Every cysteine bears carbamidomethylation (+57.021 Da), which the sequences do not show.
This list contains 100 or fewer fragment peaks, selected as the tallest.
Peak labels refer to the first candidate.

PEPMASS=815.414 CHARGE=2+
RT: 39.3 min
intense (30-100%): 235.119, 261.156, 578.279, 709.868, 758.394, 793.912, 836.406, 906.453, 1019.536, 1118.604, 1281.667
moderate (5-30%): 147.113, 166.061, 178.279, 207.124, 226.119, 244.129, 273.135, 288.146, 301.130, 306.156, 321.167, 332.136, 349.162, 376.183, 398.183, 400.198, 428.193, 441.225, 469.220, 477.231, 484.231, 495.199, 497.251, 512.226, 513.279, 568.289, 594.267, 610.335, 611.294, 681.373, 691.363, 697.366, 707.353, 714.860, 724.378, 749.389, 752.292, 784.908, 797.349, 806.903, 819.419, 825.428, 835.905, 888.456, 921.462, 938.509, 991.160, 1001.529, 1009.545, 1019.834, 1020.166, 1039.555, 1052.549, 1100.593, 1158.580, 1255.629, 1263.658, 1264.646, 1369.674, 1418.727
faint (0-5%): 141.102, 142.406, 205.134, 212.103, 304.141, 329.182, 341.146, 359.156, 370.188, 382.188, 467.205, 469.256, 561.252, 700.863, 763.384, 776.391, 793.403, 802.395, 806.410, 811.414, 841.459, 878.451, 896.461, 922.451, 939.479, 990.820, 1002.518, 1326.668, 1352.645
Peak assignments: y1 +K at 147.113, y2 +N at 261.156, y3 +D at 376.183, y4 +T at 477.231, y5 +T at 578.279, y6 +L at 691.363, y7 +Q at 819.419, y8 +S at 906.453, y9 +L at 1019.536, y10 +V at 1118.604, y11 +Y at 1281.667, y12 +H at 1418.727, y12++ at 709.868, y13++ +P at 758.394, b2 +[Carbamyl]-AP at 212.103, b3 +H at 349.162, b4 +Y at 512.226, b5 +V at 611.294, b6 +L at 724.378, b7 +S at 811.414, b9 +QL at 1052.549, b12 +TTD at 1369.674, y2-NH3 at 244.129, y3-NH3 at 359.156, y5-NH3 at 561.252, y7-NH3 at 802.395, y9-H2O at 1001.529, y9-NH3 at 1002.518, y10-H2O at 1100.593, y11-H2O at 1263.658, y11-NH3 at 1264.646, y12-H2O++ at 700.863, y13-H2O++ at 749.389, b7-H2O at 793.403, b8-H2O at 921.462, b12-NH3 at 1352.645, a3 at 321.167, a4 at 484.231, p-H2O++ at 806.410, p-NH3++ at 806.903, internal PH-CO at 207.124, internal PH at 235.119, internal HY-CO at 273.135, internal HY at 301.130, internal LSQ at 329.182, internal PHY at 398.183, internal HYV at 400.198, internal PHYV at 497.251, internal HYVL at 513.279, internal PHYVL at 610.335, internal PHYVLS at 697.366
Shortlist: {"[Carbamyl]-APHYVLSQLTTDNK": "strong, 85%"}
Mods: carbamylation on the N-terminus | Chemical formula: C71H112N20O24 | Intensity explained: 72% | Bond coverage: 13 of 13 | Observed mass: 1628.813 Da

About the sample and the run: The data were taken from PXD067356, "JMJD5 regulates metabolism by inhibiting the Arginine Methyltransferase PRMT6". The study's record names Homo sapiens and Mus musculus. Sample details: genotype: JMJD5 catalytically dead mutant. Cleaved with trypsin. These are HCD spectra acquired on Orbitrap Fusion Lumos.